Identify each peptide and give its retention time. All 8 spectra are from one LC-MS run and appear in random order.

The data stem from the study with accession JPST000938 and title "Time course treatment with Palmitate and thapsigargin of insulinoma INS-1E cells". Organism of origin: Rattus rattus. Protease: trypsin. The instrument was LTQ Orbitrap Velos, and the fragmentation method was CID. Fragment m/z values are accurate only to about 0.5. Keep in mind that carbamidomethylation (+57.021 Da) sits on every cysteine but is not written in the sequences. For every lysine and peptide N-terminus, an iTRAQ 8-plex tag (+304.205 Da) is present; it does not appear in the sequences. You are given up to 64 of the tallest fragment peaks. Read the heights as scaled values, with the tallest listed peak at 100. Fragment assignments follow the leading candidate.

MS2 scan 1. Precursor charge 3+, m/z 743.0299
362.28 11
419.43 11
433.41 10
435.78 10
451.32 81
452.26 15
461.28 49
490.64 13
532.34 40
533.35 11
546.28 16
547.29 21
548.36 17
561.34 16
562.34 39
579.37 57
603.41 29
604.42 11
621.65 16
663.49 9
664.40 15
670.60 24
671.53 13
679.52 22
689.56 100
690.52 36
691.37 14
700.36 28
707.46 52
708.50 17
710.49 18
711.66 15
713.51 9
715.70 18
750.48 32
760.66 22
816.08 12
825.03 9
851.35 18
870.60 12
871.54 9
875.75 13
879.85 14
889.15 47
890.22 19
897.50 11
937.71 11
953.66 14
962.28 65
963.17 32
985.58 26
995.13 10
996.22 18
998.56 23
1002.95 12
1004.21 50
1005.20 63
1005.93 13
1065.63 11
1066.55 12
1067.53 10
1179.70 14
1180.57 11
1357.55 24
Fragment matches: 362.28 b1; 433.41 a2 or y1-H2O; 435.78 y4++; 451.32 y1; 452.26 y1 isotope; 461.28 b2; 532.34 b3; 533.35 b3 isotope; 561.34 y2-H2O; 562.34 y2-NH3; 579.37 y2; 603.41 b4; 604.42 b4 isotope; 679.52 b10++; 707.46 y3; 708.50 y3 isotope; 750.48 b5; 816.08 b12-H2O++; 825.03 b12++; 851.35 b6; 870.60 y4; 879.85 b13-H2O++; 889.15 b13++; 985.58 y5; 998.56 b7; 1357.55 b10
Plausible peptides:
1) GVAAM[Oxidation]TM[Oxidation]DEDYQQK [99%]
Eluted at 33.0 min

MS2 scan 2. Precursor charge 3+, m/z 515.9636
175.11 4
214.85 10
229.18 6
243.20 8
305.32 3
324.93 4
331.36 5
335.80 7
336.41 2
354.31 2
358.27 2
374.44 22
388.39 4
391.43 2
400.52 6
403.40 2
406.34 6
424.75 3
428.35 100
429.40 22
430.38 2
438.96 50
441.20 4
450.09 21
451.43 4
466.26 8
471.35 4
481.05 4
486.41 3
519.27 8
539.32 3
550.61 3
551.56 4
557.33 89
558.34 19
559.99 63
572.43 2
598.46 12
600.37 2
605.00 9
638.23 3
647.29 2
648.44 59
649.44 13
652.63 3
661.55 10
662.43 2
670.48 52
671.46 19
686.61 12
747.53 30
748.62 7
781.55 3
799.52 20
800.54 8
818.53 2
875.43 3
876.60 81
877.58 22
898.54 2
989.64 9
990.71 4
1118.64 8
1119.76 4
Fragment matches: 175.11 y1; 214.85 y4++; 331.36 y3; 335.80 y6++; 374.44 b4++; 400.52 y7++; 406.34 b1; 428.35 y4; 429.40 y4 isotope; 438.96 b5++; 450.09 y8++; 486.41 b6-H2O++; 539.32 y5-H2O; 557.33 y5; 558.34 y5 isotope; 559.99 b7++; 648.44 b3; 649.44 b3 isotope; 670.48 y6; 671.46 y6 isotope; 686.61 b10++; 747.53 b4; 748.62 b4 isotope; 799.52 y7; 800.54 y7 isotope; 876.60 b5; 877.58 b5 isotope; 898.54 y8; 989.64 b6; 990.71 b6 isotope; 1118.64 b7; 1119.76 b7 isotope
Plausible peptides:
1) TLEVEIEPGVR [99%]
Eluted at 59.1 min

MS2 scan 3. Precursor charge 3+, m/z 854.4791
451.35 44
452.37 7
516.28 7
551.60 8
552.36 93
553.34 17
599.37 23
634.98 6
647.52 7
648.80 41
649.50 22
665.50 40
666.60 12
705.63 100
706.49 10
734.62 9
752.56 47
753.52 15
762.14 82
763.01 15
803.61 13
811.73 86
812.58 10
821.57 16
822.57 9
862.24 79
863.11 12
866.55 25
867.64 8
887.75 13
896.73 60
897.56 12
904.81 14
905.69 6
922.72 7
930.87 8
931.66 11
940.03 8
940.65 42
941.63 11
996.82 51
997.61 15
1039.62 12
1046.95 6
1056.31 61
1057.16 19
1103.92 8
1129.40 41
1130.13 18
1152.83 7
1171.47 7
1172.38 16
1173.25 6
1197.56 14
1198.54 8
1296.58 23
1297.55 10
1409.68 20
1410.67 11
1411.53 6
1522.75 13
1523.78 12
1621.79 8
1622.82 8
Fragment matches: 451.35 y1; 452.37 y1 isotope; 552.36 y2; 599.37 b8++; 647.52 y3-H2O; 648.80 b9++; 665.50 y3; 666.60 y3 isotope; 705.63 b10++; 752.56 y4; 753.52 y4 isotope; 762.14 b11++; 811.73 b12++; 821.57 y5-H2O; 862.24 b13++; 866.55 b5; 867.64 b5 isotope; 922.72 y6-H2O; 940.03 b15-H2O++; 940.65 y6; 941.63 y6 isotope; 996.82 b16-H2O++; 1039.62 y7; 1056.31 b17++; 1152.83 y8; 1197.56 b8; 1198.54 b8 isotope; 1296.58 b9; 1297.55 b9 isotope; 1409.68 b10; 1410.67 b10 isotope; 1522.75 b11; 1523.78 b11 isotope; 1621.79 b12; 1622.82 b12 isotope
Plausible peptides:
1) EM[Oxidation]ATISEDVIIVTSSLTK [99%]
Eluted at 85.9 min

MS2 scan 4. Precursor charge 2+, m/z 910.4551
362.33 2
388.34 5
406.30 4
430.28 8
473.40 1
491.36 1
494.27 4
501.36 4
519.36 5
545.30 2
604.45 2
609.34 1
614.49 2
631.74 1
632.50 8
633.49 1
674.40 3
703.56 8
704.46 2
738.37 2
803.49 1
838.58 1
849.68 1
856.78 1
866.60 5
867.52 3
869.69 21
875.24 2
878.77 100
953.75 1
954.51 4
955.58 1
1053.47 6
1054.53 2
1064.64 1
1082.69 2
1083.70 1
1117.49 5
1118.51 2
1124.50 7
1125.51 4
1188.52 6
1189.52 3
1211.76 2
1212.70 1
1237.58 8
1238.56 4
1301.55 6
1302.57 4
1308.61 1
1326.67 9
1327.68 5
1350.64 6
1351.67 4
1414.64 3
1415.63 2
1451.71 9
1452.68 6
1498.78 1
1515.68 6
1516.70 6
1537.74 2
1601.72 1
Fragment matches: 406.30 b1; 491.36 a2; 494.27 y4; 501.36 b2-H2O; 519.36 b2; 604.45 a3; 609.34 y5; 614.49 b3-H2O; 632.50 b3; 633.49 b3 isotope; 703.56 b4; 704.46 b4 isotope; 866.60 b5; 954.51 y8; 955.58 y8 isotope; 1064.64 b7-H2O; 1082.69 b7; 1083.70 b7 isotope; 1117.49 y9; 1118.51 y9 isotope; 1188.52 y10; 1189.52 y10 isotope; 1301.55 y11; 1302.57 y11 isotope; 1326.67 b9; 1327.68 b9 isotope; 1414.64 y12; 1415.63 y12 isotope; 1498.78 b11
Plausible peptides:
1) TILAYSEEDTAM[Oxidation]R [99%]
Eluted at 55.7 min

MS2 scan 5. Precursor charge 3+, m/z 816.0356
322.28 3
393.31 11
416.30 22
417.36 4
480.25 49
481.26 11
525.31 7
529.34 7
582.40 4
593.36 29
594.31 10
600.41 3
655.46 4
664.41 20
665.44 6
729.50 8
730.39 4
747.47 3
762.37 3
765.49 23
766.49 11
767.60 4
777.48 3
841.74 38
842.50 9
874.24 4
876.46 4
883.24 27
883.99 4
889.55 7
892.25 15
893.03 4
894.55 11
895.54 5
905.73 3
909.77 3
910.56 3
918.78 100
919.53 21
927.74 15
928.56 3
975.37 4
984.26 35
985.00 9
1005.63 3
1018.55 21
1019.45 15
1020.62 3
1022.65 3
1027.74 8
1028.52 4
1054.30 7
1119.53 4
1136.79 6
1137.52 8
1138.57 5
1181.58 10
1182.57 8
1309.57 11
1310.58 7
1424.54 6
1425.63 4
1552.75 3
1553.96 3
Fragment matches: 322.28 y2; 393.31 y3; 480.25 y4; 481.26 y4 isotope; 525.31 b2; 582.40 b3; 593.36 y5; 594.31 y5 isotope; 664.41 y6; 665.44 y6 isotope; 729.50 b4; 730.39 b4 isotope; 747.47 y7-H2O; 765.49 y7; 766.49 y7 isotope; 841.74 b11++; 876.46 y8-H2O; 883.24 b12-H2O++; 889.55 b5; 892.25 b12++; 894.55 y8; 895.54 y8 isotope; 918.78 b13-H2O++; 927.74 b13++; 984.26 b14++; 1018.55 b6; 1019.45 b6 isotope; 1022.65 y9; 1027.74 b15++; 1136.79 b17++; 1137.52 y10; 1138.57 y10 isotope; 1181.58 b7; 1182.57 b7 isotope; 1309.57 b8; 1310.58 b8 isotope; 1424.54 b9; 1425.63 b9 isotope; 1552.75 b10
Plausible peptides:
1) GYGFCEYQDQETALSAM[Oxidation]R [99%]
Eluted at 59.1 min

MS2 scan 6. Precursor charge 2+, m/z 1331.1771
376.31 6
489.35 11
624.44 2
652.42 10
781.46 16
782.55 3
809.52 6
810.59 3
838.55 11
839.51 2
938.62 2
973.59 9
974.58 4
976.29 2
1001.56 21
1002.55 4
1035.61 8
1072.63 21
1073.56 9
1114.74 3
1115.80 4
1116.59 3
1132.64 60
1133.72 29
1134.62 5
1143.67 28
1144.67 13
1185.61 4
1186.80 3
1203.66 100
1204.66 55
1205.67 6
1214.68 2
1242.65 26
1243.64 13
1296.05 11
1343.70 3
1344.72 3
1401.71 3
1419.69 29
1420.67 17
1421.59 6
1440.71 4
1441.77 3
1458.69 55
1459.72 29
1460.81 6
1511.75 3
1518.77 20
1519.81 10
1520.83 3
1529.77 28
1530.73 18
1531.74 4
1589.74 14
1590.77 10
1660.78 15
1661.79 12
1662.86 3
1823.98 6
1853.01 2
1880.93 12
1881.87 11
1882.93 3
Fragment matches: 376.31 b1; 489.35 b2; 624.44 a3; 652.42 b3; 781.46 b4; 782.55 b4 isotope; 809.52 y6; 838.55 b5; 839.51 b5 isotope; 938.62 y7; 973.59 a6; 1001.56 b6; 1002.55 b6 isotope; 1035.61 y8; 1072.63 b7; 1073.56 b7 isotope; 1132.64 y9; 1133.72 y9 isotope; 1143.67 b8; 1144.67 b8 isotope; 1185.61 y10-H2O; 1186.80 y10-H2O isotope; 1203.66 y10; 1204.66 y10 isotope; 1214.68 a9; 1242.65 b9; 1243.64 b9 isotope; 1343.70 b10; 1344.72 b10 isotope; 1401.71 y12-H2O; 1419.69 y12; 1420.67 y12 isotope; 1440.71 b11-H2O; 1458.69 b11; 1459.72 b11 isotope; 1511.75 b12-H2O; 1518.77 y13; 1519.81 y13 isotope; 1529.77 b12; 1530.73 b12 isotope; 1589.74 y14; 1590.77 y14 isotope; 1660.78 y15; 1661.79 y15 isotope; 1823.98 y16; 1853.01 b15; 1880.93 y17; 1881.87 y17 isotope
Plausible peptides:
1) ALYEGYAAVTDAPPECFLTLR [99%]
Eluted at 82.8 min

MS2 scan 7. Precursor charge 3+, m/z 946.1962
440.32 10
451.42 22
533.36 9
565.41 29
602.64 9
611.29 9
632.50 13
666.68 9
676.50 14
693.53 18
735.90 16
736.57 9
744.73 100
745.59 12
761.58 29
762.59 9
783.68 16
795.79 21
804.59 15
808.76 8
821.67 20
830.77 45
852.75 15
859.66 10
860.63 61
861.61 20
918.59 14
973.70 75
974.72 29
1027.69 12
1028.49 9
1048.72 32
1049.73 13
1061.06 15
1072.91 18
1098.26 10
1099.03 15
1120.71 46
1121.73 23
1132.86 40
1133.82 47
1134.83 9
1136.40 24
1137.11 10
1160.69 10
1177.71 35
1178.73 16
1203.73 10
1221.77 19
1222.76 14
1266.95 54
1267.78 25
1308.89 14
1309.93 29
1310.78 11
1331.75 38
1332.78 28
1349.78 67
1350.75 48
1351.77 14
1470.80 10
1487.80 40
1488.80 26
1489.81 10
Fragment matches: 451.42 y1; 533.36 b2; 565.41 y2; 632.50 b3; 666.68 b9-H2O++; 676.50 y3-NH3; 693.53 y3; 744.73 y10++; 761.58 b4; 762.59 b4 isotope; 808.76 y11++; 821.67 y4 or b12-H2O++; 830.77 b12++; 860.63 b5; 861.61 b5 isotope; 918.59 y5-NH3; 973.70 b6; 974.72 b6 isotope; 1048.72 y6; 1049.73 y6 isotope; 1072.91 b16++; 1120.71 b7; 1121.73 b7 isotope; 1160.69 y7-NH3; 1177.71 y7; 1178.73 y7 isotope; 1203.73 b8-H2O; 1221.77 b8; 1222.76 b8 isotope; 1349.78 b9; 1350.75 b9 isotope; 1487.80 y10; 1488.80 y10 isotope
Plausible peptides:
1) DIVEVLFTQPNVELNQQNK [99%]
Eluted at 81.2 min

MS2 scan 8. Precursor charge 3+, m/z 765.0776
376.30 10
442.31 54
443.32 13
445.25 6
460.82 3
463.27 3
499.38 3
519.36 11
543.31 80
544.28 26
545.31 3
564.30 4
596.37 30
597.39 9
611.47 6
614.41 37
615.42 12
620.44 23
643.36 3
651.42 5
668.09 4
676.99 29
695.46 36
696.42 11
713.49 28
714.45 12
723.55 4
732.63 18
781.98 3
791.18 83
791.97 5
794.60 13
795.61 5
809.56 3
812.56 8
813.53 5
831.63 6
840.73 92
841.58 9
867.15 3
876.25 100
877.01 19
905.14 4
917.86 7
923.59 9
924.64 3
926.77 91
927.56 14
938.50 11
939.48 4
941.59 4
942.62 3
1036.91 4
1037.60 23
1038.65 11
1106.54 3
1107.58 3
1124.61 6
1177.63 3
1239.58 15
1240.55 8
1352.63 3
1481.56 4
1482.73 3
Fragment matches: 376.30 b1; 442.31 y4; 443.32 y4 isotope; 445.25 b2-H2O; 463.27 b2; 543.31 y5; 544.28 y5 isotope; 564.30 b3; 596.37 y6-H2O; 611.47 b10-H2O++; 614.41 y6; 615.42 y6 isotope; 620.44 b10++; 651.42 b4; 676.99 b11++; 695.46 y7-H2O; 713.49 y7; 714.45 y7 isotope; 732.63 b12-H2O++; 781.98 b13-H2O++; 791.18 b13++; 794.60 y8-H2O; 795.61 y8-H2O isotope; 809.56 b6; 812.56 y8; 813.53 y8 isotope; 831.63 b14-H2O++; 840.73 b14++; 867.15 b15-H2O++; 876.25 b15++; 923.59 y9-H2O; 924.64 y9-H2O isotope; 926.77 b16++; 938.50 b7; 939.48 b7 isotope; 941.59 y9; 1037.60 b8; 1038.65 b8 isotope; 1106.54 b9-H2O; 1107.58 b9-H2O isotope; 1124.61 b9; 1239.58 b10; 1240.55 b10 isotope; 1352.63 b11
Plausible peptides:
1) ASTSGTEVSDLEVVATPVAR [99%]
Eluted at 63.3 min